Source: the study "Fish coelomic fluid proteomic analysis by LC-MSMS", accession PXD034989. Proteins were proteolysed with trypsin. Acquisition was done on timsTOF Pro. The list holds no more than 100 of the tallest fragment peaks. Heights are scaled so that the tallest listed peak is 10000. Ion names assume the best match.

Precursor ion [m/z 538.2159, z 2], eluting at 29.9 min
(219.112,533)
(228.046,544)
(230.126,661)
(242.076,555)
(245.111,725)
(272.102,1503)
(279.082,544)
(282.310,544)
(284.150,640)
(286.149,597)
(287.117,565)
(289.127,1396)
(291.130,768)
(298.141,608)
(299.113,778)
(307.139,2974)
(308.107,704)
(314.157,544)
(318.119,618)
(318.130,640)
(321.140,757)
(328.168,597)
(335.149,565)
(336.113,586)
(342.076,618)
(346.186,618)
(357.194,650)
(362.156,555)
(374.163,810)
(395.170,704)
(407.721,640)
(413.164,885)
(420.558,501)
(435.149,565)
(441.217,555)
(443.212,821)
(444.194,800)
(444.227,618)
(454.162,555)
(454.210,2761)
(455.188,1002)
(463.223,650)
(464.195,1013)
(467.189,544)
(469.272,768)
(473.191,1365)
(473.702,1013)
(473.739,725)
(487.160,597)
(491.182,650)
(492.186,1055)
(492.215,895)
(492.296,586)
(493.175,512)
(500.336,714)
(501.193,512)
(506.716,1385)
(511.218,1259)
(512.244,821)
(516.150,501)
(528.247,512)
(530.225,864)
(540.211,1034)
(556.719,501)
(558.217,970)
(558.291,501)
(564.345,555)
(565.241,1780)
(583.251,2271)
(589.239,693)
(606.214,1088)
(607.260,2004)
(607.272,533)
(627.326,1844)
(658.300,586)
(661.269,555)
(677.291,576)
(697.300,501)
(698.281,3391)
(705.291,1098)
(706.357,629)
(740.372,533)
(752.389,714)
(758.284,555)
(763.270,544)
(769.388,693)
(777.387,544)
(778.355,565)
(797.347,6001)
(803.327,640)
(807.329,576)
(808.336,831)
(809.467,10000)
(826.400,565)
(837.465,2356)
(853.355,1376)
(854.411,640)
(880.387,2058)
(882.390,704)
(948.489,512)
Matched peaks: 307.139: y2 | 454.210: y3 | 583.251: y4 | 698.281: y5 | 797.347: y6 | 279.082: b2 | 493.175: b4 | 565.241: y4-H2O | 558.217: b5-CH4SO | 705.291: b6-CH4SO
Candidate peptides:
1. M[Oxidation]MVDEFC[Carbamidomethyl]K	55%
2. MM[Oxidation]VDEFC[Carbamidomethyl]K	40%
The doubt is over which residue is modified.